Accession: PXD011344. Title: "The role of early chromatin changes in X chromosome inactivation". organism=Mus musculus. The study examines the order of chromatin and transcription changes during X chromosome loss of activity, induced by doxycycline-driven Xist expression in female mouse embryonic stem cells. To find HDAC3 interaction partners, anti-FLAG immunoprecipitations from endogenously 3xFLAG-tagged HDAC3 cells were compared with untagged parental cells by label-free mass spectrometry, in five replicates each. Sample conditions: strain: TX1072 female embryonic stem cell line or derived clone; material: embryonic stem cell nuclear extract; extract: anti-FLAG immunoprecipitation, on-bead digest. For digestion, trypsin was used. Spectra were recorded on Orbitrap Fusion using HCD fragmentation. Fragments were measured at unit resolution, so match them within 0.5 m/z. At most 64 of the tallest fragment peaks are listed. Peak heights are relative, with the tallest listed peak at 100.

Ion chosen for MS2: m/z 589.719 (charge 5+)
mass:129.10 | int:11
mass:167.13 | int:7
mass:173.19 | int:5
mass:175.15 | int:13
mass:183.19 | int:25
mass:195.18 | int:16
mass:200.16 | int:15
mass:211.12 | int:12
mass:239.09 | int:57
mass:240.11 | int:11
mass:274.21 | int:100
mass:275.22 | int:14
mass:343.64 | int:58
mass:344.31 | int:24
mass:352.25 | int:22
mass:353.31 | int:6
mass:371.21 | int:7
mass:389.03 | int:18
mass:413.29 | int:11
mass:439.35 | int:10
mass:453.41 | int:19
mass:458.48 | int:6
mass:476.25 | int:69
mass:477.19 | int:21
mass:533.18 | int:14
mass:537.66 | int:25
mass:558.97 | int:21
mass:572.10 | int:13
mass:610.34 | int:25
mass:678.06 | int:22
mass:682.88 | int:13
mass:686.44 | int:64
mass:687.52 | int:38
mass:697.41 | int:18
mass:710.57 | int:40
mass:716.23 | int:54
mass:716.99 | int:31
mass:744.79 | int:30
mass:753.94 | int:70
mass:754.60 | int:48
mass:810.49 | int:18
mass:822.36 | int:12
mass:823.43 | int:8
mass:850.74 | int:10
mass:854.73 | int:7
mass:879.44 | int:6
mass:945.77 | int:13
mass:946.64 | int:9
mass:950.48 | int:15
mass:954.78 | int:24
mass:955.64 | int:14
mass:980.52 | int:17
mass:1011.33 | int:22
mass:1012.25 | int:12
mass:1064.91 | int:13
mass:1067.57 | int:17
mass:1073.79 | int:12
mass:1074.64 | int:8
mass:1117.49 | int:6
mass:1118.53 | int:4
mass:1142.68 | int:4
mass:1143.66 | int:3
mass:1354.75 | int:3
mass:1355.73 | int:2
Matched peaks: y(2) 274.21 | b(20)+++ 753.94 | y(4) 476.25 | y(6) 686.44 | y(6)++ 343.64 | b(2) 239.09 | b(13)++ or b(19)+++ 716.23 | y(6) iso1 687.52 | y(16)+++ 610.34 | b(3) 352.25 | y(4) iso1 477.19 | b(8)++ 453.41 | b(7)++ or y(3) 389.03 | y(3)++ 195.18 | y(1) 175.15 | b(19)++ 1073.79 | a(2) 211.12 | b(4) 439.35 | y(15)++ 850.74 | y(3)-H2O 371.21 | b(3) iso1 353.31 | b(10) 1117.49 | b(10) iso1 1118.53
Match: THLSLSHEPDKKGVPRDFTLPISDVR
Probability: 99%
PTMs: none
Molecular formula: C130H210N38O40
Calculated mass: 2943.5567 Da
Matched intensity: 53%
Protein: Monofunctional C1-tetrahydrofolate synthase, mitochondrial (Mthfd1l, Q3V3R1)
Residues: 909-934
Protein's organism: Mus musculus
Precursor neutral mass: 2943.559 Da